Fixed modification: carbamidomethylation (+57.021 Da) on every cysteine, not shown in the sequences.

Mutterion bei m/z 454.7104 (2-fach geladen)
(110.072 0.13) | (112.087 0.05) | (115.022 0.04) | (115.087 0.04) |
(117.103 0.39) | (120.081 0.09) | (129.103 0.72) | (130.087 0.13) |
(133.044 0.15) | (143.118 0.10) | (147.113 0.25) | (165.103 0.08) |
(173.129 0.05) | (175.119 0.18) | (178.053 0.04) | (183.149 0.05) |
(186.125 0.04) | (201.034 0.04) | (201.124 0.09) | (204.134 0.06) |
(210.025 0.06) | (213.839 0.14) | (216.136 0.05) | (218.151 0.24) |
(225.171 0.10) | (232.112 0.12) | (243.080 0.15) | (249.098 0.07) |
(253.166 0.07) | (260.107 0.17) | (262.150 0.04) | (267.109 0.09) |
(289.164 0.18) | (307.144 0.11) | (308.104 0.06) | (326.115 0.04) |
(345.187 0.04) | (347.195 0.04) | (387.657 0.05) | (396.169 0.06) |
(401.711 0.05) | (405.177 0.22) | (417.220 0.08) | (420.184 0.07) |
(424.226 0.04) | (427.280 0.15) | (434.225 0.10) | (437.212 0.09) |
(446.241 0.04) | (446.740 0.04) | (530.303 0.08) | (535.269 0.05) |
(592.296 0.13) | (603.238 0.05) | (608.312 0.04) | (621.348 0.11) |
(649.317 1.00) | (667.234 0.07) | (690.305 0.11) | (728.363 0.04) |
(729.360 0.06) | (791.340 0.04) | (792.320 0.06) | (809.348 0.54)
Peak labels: y1 147.113 | y2 218.151 | y3 347.195 | y4 434.225 | y5 535.269 | y6 592.296 | y7 649.317 | y8 809.348 | y8^2+ 405.177 | b2 260.107 | y1-H2O 129.103 | y1-NH3 130.087 | y2-NH3 201.124 | y8-H2O 791.340 | y8-NH3 792.320 | y8-H2O^2+ 396.169 | a2 232.112 | C(cam) immonium 133.044
Plausible peptides:
#1 VCGGTSEAK, very high, 99%
Modifications: only the fixed ones; Error: -0.8 ppm; Cleavages seen: 8 of 8; Protein's organism: Danio rerio; Precursor neutral mass: 907.406 Da; Cleavage: one end was not made by the enzyme; Order taken from the database: none

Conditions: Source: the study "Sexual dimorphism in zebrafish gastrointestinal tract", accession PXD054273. The sample was sourced from Danio rerio. Experimental condition: material: gastrointestinal tract. The digest was prepared with trypsin. Which instrument and fragmentation? Q Exactive HF and HCD.